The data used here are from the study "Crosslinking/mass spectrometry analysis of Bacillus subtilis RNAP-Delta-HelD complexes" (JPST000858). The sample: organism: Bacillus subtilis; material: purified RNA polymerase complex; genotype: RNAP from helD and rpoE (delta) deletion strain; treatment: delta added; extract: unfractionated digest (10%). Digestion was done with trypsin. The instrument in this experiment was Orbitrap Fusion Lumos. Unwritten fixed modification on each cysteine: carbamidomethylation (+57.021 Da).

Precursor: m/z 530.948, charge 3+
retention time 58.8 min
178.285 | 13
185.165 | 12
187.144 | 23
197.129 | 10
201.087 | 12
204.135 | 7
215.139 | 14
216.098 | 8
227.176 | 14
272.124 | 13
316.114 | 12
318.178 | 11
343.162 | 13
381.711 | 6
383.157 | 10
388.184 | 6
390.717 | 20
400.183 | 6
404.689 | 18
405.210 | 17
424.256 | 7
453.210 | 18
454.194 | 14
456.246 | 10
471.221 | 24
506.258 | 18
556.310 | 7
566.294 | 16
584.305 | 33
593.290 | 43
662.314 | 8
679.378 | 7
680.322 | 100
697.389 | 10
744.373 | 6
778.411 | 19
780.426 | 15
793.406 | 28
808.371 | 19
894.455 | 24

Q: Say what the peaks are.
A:
| m/z | ion |
|---|---|
| 204.135 | y2 |
| 318.178 | y3 |
| 405.210 | y4 |
| 506.258 | y5 |
| 593.290 | y6 |
| 680.322 | y7 |
| 793.406 | y8 |
| 894.455 | y9 |
| 400.183 | b4 |
| 471.221 | b5 |
| 584.305 | b6 |
| 697.389 | b7 |
| 388.184 | y4-NH3 |
| 662.314 | y7-H2O |
| 383.157 | b4-NH3 |
| 453.210 | b5-H2O |
| 454.194 | b5-NH3 |
| 566.294 | b6-H2O |
| 679.378 | b7-H2O |
| 780.426 | b8-H2O |
| 556.310 | a6 |
| 187.144 | internal-LT-CO |
| 197.129 | internal-LT-H2O |
| 201.087 | internal-AE |
| 215.139 | internal-LT |
| 227.176 | internal-IL |
| 272.124 | internal-AAE |
| 343.162 | internal-AAEA |

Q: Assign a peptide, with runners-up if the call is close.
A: QAAEAILTLSSTSNGK
Confidence: confident

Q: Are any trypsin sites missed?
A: Missed cleavages: none.